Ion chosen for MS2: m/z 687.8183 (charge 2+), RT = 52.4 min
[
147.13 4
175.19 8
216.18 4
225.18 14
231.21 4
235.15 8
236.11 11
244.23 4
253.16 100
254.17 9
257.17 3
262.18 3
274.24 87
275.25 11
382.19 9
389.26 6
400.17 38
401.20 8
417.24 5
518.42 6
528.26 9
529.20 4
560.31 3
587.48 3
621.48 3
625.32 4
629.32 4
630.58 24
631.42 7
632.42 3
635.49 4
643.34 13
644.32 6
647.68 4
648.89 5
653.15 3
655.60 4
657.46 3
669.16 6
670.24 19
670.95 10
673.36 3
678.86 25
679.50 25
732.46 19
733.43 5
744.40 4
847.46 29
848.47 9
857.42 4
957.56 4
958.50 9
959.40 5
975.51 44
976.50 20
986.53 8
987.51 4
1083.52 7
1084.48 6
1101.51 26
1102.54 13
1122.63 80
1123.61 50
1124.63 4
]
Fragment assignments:
ion	m/z
y1 +R	175.19
y2 +V	274.24
y3 +D	389.26
y4 +E	518.42
y6 +TL	732.46
y7 +D	847.46
y8 +Q	975.51
y9 +F	1122.63
y10++ +H	630.58
b2 +DH	253.16
b3 +F	400.17
b4 +Q	528.26
b5 +D	643.34
b6 +T	744.40
b7 +L	857.42
b8 +E	986.53
b9 +D	1101.51
y2-NH3	257.17
y8-H2O	957.56
b2-H2O	235.15
b2-NH3	236.11
b3-H2O	382.19
b5-H2O	625.32
b9-H2O	1083.52
a2	225.18
y8-NH3 or a8	958.50
prec-H2O++	678.86
b3 isotope	401.20
b5 isotope	644.32
y6 isotope	733.43
y7 isotope	848.47
y8 isotope	976.50
b8 isotope	987.51
b9 isotope	1102.54
y9 isotope	1123.61
Sequence: DHFQDTLEDVR [confident]
Monoisotopic mass: 1373.6212 Da | Bond coverage: 10 of 10 | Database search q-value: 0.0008

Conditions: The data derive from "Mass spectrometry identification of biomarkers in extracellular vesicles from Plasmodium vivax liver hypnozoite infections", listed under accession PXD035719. Recorded for this sample: material: plasma extracellular vesicles. Cleavage enzyme: trypsin. The peptide ions were fragmented by HCD; the mass spectrometer was Orbitrap Fusion Lumos. MS2 resolution: low (0.5 m/z tolerance).